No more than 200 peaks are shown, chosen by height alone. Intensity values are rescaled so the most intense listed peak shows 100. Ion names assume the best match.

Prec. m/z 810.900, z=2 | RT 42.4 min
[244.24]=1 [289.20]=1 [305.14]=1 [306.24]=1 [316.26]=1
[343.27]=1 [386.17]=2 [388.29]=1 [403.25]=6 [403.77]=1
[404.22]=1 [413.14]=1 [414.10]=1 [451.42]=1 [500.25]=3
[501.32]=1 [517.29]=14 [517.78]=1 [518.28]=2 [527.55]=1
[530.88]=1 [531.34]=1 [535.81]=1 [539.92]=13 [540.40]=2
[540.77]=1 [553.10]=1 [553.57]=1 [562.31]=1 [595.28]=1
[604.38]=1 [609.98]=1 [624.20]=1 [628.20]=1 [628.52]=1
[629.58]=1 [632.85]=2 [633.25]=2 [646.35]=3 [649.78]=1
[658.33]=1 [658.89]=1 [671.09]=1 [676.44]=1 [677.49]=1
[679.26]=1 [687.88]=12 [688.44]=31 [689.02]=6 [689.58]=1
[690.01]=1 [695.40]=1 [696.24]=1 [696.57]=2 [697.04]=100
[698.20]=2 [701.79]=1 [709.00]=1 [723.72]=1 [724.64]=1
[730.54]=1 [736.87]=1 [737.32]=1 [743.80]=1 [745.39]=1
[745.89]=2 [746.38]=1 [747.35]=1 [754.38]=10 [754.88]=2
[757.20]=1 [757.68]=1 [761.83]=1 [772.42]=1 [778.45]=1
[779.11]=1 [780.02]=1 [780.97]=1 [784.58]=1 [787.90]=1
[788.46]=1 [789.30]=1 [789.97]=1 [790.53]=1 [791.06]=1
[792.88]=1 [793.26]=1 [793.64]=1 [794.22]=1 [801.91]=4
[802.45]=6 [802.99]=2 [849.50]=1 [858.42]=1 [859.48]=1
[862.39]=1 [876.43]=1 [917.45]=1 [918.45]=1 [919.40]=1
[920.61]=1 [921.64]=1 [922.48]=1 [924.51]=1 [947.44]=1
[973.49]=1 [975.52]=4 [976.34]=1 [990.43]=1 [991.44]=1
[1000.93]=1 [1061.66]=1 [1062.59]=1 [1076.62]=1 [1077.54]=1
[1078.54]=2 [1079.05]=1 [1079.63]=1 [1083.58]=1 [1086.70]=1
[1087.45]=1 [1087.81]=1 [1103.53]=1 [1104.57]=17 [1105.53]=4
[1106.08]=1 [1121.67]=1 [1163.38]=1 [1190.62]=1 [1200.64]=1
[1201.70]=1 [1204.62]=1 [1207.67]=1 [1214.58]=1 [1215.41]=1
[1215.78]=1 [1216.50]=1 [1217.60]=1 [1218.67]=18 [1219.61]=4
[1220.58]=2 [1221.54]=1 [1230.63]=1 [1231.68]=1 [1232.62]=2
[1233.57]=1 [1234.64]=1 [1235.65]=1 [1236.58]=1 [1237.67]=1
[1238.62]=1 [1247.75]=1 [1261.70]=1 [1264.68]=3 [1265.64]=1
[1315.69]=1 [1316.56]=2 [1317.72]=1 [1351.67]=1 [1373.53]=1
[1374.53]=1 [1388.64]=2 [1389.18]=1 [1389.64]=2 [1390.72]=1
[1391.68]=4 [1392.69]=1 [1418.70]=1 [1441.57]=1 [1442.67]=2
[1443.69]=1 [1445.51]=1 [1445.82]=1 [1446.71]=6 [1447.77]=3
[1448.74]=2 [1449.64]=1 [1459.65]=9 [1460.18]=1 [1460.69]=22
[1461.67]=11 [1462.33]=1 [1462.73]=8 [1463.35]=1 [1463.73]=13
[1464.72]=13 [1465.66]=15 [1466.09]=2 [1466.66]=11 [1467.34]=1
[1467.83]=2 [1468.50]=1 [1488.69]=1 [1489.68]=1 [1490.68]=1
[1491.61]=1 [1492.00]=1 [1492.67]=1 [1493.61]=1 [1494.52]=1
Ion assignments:
* 403.25 = y(3)
* 517.29 = y(4)
* 646.35 = y(5)
* 539.92 = y(6)²⁺
* 1264.68 = y(8)
* 632.85 = y(8)²⁺
* 697.04 = y(9)²⁺
* 754.38 = y(10)²⁺
* 975.52 = b(6)
* 1104.57 = b(7)
* 1218.67 = b(8)
* 1446.71 = b(10)
* 500.25 = y(4)-NH3
* 687.88 = y(9)-H2O²⁺
* 801.91 = precursor-H2O²⁺
* 501.32 = y(4)-NH3+i
* 976.34 = b(6)+i
* 1105.53 = b(7)+i
* 1219.61 = b(8)+i
* 1265.64 = y(8)+i
* 1447.77 = b(10)+i
Match: [Acetyl]-ADQGEK[TMTpro]ENPMR (confident)
Formula: C60[13C]7H110N18[15N]2O24S; Protein's organism: Homo sapiens; Stretches of unproven order: G4-E5, P9-M10

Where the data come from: Sample source (organism): Homo sapiens. OOPS (AGPC phase partition) interfaces and inputs solubilised in RapiGest, reduced, alkylated, trypsin digested, TMTpro labelled, high-pH reverse-phase fractionated; nano-LC C18 on Orbitrap Eclipse, DDA with TMT MS2/MS3. Experimental condition: material: cultured cells; mixed conditions: mesothelioma patient-derived cell lines 7T, 8T, 13T and healthy primary control cells. Enzymatic digestion was performed using trypsin. Peptide fragmentation: CID. The fragment scans are low resolution (about ±0.5 m/z).